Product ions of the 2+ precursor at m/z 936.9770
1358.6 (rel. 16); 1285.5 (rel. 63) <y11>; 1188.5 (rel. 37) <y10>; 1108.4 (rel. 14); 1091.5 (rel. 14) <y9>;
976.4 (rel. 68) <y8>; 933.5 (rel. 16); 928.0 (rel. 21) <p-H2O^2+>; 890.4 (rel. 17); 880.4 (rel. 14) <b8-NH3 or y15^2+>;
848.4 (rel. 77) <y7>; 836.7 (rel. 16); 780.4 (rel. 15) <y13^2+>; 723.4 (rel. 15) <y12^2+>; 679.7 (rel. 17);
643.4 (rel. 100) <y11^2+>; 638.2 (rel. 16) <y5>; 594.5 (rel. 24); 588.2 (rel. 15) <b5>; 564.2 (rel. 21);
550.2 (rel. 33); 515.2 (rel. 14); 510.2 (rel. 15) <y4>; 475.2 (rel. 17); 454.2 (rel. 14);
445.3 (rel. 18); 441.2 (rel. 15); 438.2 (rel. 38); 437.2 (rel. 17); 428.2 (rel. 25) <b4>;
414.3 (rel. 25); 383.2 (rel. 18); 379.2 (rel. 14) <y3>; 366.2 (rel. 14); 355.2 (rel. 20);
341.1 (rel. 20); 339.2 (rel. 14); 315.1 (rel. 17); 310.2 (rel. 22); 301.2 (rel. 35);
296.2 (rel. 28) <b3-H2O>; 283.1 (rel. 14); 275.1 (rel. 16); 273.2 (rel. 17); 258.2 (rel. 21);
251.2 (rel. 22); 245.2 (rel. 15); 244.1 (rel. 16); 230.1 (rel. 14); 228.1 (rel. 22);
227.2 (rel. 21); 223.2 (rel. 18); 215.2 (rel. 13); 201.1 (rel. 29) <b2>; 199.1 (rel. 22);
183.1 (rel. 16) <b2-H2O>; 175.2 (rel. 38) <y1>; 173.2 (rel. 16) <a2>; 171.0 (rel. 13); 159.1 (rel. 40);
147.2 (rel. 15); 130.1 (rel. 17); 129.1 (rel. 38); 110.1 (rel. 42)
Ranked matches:
1. LSLNC(+57.02)PPDKPLQMGFR (99%)
Modifications: carbamidomethylation on C5 | Monoisotopic mass: 1871.9386 Da | Intensity explained: 42% | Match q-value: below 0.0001 | Observed mass: 1871.939 Da | Order not fixed by the main ion series: L1-S2, P10-L11, G14-F15

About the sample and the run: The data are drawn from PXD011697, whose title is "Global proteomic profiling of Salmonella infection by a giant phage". The sample analysed here came from Salmonella phage SPN3US. Sample details: material: cells; medium: M9CA medium with glucose. The digesting enzyme was trypsin. These spectra were measured on Orbitrap Fusion Lumos. Low-resolution MS/MS; allow 0.5 m/z on fragment masses.